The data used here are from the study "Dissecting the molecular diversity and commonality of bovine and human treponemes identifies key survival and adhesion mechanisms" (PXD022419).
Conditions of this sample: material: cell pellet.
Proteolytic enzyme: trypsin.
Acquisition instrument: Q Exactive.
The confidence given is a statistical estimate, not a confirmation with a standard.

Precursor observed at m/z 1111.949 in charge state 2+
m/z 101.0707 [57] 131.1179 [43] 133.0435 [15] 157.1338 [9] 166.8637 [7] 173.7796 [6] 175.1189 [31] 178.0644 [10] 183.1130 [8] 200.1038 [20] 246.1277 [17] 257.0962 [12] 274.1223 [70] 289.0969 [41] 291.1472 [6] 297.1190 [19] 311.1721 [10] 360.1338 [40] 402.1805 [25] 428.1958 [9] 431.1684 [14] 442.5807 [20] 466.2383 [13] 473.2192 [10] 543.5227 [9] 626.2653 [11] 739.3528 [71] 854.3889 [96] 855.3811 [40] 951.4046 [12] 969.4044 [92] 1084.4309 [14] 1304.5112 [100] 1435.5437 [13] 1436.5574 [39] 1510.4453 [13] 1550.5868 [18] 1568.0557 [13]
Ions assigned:
imm(Q) 101.07
imm(C(cam)) 133.04
y1 175.12
int QA 200.10
a2 246.13
b2 274.12
int C(+57.02)Q 289.10
int C(+57.02)QA 360.13
b3 402.18
int C(+57.02)QAA 431.17
y4 466.24
b4 473.22
y5 626.27
y6 739.35
y7 854.39
y8-H2O 951.40
y8 969.40
y9 1084.43
y11 1304.51
y12 1435.54
y13 1550.59
Best candidate: LC(+57.02)QAAEDMGYDN(+0.98)DIC(+57.02)GYAR
Probability correct: 99%
Mods: carbamidomethylation on C2, deamidation on N12 and carbamidomethylation on C15
Chemical formula: C90H135N25O35S3
Explained intensity: 74%
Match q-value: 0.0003
Observed mass: 2221.883 Da